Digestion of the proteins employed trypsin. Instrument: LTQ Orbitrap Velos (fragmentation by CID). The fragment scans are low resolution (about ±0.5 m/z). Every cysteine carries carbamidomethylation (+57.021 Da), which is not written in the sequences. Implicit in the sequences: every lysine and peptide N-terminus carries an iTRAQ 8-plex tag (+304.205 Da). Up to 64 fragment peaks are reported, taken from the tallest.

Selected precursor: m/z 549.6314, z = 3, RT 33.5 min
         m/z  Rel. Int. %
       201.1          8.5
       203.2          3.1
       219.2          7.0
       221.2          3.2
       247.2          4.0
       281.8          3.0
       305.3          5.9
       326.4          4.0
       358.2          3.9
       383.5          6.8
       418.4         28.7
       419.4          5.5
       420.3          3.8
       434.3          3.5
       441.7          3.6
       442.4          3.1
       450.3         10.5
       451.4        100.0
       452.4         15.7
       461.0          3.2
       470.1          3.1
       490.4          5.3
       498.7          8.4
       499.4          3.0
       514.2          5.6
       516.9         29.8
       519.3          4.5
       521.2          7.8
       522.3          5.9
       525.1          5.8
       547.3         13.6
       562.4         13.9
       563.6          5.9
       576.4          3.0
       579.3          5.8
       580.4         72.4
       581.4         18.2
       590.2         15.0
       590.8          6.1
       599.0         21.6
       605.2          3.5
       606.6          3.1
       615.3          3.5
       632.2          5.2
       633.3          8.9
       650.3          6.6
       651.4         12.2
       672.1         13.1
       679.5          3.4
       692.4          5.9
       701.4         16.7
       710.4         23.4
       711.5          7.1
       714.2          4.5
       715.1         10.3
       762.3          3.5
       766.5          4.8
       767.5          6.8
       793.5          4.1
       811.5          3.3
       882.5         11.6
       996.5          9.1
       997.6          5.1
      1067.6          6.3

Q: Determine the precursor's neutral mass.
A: M = (m/z − 1.00728) × 3 = 1645.872 Da.

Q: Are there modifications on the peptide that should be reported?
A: No modifications to list.

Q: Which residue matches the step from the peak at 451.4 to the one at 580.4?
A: With a residue mass of 129.0, glutamate (E) matches the gap of 129.0.

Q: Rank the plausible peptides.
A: LEYGDNAEK (99%)

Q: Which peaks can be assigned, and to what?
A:
| m/z | ion |
|---|---|
| 451.4 | y1 |
| 580.4 | y2 |
| 651.4 | y3 |
| 615.3 | y8²⁺ |
| 418.4 | b1 |
| 547.3 | b2 |
| 710.4 | b3 |
| 767.5 | b4 |
| 882.5 | b5 |
| 996.5 | b6 |
| 498.7 | b6²⁺ |
| 1067.6 | b7 |
| 599.0 | b8²⁺ |
| 434.3 | y1-NH3 |
| 562.4 | y2-H2O |
| 692.4 | b3-H2O |
| 419.4 | b1 M+1 |
| 452.4 | y1 M+1 |
| 581.4 | y2 M+1 |
| 711.5 | b3 M+1 |
| 997.6 | b6 M+1 |